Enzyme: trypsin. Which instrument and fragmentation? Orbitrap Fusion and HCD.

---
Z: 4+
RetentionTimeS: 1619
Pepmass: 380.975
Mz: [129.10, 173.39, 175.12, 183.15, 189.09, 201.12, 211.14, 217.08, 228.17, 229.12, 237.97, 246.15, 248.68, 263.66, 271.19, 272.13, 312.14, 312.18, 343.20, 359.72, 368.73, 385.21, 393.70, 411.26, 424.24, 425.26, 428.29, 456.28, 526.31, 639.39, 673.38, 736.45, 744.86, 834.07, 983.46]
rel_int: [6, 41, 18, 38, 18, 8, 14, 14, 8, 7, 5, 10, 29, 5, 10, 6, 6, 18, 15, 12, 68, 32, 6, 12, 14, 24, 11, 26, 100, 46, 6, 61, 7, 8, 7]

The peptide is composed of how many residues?
13 residues.

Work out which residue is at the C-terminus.
The residue is arginine (R).

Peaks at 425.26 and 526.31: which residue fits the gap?
The difference is 101.05, which corresponds to threonine (T), residue mass 101.05.

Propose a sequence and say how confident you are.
{"VKDILSEPLTIHR": "99%"}

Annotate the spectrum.
y1 175.12; y2 312.18; y3 425.26; y4 526.31; y4²⁺ 263.66; y5 639.39; y6 736.45; y6²⁺ 368.73; y6³⁺ 246.15; b2 228.17; b3 343.20; b4 456.28; y6-H2O²⁺ 359.72; y7-H2O²⁺ 424.24; b2-NH3 211.14; a4 428.29; internal SE-CO 189.09; internal LS 201.12; internal SE 217.08; internal DI 229.12

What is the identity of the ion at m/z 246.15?
Peak m/z 246.15 -> y6³⁺: the last 6 residues (PLTIHR), charge 3+.

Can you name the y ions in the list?
y1, y2, y3, y4, y5 and y6.

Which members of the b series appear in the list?
b2, b3 and b4.